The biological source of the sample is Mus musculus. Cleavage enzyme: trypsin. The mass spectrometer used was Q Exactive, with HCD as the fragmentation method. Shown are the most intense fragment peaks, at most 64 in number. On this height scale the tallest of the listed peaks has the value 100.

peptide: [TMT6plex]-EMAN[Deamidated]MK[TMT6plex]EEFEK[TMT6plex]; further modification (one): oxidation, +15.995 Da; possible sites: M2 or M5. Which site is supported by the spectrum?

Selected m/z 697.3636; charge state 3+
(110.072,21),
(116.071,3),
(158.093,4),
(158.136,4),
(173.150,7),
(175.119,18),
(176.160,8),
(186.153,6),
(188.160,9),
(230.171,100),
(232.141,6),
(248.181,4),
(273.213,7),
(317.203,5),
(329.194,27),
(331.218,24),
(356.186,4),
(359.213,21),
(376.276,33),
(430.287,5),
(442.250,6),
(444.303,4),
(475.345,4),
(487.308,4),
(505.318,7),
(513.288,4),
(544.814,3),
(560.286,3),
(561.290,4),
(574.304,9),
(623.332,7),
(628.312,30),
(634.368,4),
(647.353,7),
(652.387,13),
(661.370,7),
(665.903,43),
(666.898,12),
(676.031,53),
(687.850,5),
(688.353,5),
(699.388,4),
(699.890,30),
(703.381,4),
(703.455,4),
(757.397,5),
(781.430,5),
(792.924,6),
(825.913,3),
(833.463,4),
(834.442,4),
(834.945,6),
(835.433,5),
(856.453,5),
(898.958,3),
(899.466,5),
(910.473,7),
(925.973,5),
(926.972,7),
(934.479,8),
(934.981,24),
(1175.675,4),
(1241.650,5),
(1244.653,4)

The modification lies on M2, hence [TMT6plex]-EM[Oxidation]AN[Deamidated]MK[TMT6plex]EEFEK[TMT6plex]. The evidence from y7++ at 699.890, y8++ at 757.397 and y9++ at 792.924 fits M2 and not M5.

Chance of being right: 90%
Other contenders: [TMT6plex]-EMAN[Deamidated]M[Oxidation]K[TMT6plex]EEFEK[TMT6plex], probability 10%
Assignments for the first candidate:
230.171 → tag ion
331.218 → a1
359.213 → b1
376.276 → y1
442.250 → b2-CH4SO
487.308 → y2-H2O
505.318 → y2
513.288 → b3-CH4SO
628.312 → b4-CH4SO
634.368 → y6++
652.387 → y3
676.031 → precursor-CH4SO+++
699.890 → y7++
757.397 → y8++
781.430 → y4
792.924 → y9++
910.473 → y5